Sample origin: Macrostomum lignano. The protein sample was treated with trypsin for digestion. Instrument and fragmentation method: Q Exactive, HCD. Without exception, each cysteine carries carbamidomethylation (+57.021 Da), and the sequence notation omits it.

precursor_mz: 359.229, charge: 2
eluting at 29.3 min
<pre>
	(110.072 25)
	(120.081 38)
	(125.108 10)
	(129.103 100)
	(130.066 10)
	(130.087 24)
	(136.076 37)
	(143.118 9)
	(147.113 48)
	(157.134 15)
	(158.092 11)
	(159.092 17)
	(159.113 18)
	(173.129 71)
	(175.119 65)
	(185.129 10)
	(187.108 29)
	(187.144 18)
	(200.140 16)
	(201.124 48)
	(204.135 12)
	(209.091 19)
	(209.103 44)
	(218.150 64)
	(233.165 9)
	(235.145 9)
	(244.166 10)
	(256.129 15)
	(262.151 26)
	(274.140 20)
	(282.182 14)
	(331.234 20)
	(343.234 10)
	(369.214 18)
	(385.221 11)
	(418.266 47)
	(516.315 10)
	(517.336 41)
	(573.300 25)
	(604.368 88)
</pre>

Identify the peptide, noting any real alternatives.
LSVSLAK 99%

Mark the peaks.
129.103 y1-H2O; 130.087 y1-NH3; 147.113 y1; 157.134 int LA-CO; 159.113 int SV-CO; 173.129 a2; 185.129 int LA; 187.108 int SV; 200.140 y2-H2O; 201.124 b2; 218.150 y2; 256.129 int SVS-H2O; 274.140 int SVS; 282.182 b3-H2O; 331.234 y3; 369.214 b4-H2O; 418.266 y4; 517.336 y5; 604.368 y6

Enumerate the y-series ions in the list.
y1, y2, y3, y4, y5 and y6.